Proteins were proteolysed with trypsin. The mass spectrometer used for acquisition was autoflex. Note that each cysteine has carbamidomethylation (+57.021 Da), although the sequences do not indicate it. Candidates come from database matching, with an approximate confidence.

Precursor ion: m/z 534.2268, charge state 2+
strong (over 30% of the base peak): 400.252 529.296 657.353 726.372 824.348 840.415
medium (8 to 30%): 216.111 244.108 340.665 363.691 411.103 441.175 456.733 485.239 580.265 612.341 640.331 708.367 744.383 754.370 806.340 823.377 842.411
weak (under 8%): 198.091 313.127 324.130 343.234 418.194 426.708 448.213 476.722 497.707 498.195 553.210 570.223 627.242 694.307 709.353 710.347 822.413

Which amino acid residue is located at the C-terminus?
Residue: lysine (K).

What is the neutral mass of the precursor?
1066.439 Da, obtained as 2 × (m/z − 1.00728).

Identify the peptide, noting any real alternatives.
GWS(+79.97)QEGPVK - 0.99

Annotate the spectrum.
a2	216.111
b2	244.108
b3-H3PO4	313.127
y3	343.234
y7-H3PO4^2	363.691
y4	400.252
b3	411.103
y8-H3PO4^2	456.733
precursor-H3PO4^2	485.239
y5	529.296
b5-H3PO4	570.223
b6-H3PO4	627.242
y6-NH3	640.331
y6	657.353
y7-H3PO4	726.372
y7-H2O	806.340
b8-H3PO4	823.377
y7	824.348

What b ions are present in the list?
b2 and b3.

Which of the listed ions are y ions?
y3, y4, y5, y6 and y7.

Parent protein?
182 kDa tankyrase-1-binding protein (TNKS1BP1, Q9C0C2), residues 219 to 227.